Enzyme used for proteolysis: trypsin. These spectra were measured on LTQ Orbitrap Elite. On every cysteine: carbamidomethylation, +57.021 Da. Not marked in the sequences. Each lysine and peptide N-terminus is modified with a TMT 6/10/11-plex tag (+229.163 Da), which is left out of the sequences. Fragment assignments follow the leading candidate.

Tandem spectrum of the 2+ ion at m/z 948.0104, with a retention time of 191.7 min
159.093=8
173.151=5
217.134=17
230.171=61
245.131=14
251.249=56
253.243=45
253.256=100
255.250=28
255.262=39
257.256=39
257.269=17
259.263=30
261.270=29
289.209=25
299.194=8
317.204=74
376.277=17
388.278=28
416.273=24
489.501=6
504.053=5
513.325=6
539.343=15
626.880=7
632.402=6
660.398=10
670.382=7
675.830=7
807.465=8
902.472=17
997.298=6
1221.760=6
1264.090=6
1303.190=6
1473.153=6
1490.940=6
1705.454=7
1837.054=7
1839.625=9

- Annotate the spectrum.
  immonium W: 159.093
intact tag: 230.171
a1: 289.209
b1: 317.204
y1: 376.277
a2: 388.278
b2: 416.273
b3: 513.325
y2: 539.343
a4: 632.402
b4: 660.398
y3: 670.382
b5: 807.465
y5: 902.472

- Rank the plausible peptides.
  {"SVPFFWTMMYK": "99%"}

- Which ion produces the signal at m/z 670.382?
  Ion: y3. m/z: 670.382. Corresponds to the last 3 residues (MYK), charge 1+.

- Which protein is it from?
  Rieske domain-containing protein (MGAL_10B086507, A0A8B6CDT6), residues 849 to 859 (shared; other genes: 1).

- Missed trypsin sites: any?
  Missed cleavages: none.